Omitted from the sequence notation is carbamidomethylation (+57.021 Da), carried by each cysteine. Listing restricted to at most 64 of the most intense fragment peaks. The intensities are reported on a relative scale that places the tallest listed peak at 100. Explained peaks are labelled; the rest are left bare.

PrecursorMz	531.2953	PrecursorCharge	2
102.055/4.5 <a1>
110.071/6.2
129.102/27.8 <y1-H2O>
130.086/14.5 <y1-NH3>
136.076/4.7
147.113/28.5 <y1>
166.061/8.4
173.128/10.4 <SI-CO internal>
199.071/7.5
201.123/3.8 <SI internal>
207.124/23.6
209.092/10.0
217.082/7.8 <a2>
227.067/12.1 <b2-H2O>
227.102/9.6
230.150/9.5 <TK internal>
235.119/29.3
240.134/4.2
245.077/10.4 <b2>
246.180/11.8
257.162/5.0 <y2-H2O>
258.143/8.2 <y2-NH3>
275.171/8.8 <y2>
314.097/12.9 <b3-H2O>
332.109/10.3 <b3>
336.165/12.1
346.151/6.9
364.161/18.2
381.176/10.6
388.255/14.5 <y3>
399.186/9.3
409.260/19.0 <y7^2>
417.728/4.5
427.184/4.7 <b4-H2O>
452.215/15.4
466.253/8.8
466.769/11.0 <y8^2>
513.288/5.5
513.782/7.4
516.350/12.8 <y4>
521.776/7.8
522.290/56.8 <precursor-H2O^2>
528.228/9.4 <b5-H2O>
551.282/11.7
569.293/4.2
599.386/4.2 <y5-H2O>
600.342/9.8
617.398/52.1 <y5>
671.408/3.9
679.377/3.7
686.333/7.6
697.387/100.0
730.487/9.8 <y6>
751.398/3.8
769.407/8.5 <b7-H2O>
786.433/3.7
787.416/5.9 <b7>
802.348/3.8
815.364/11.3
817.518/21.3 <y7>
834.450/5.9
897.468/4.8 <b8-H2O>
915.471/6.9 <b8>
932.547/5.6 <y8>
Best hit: EDSITKLQK
Posterior probability: 99%
Not ruled out: nothing close
PTMs: none; Calculated monoisotopic mass: 1060.5764 Da; Explained intensity: 52%; Bond coverage: 8 of 8

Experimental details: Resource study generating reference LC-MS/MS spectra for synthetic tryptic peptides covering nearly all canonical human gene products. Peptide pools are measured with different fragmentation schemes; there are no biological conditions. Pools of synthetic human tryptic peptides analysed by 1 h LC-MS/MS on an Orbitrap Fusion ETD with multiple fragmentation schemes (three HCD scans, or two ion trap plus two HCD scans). The sample: run type: standard. Fragmentation by HCD. Origin: chemical peptide synthesis.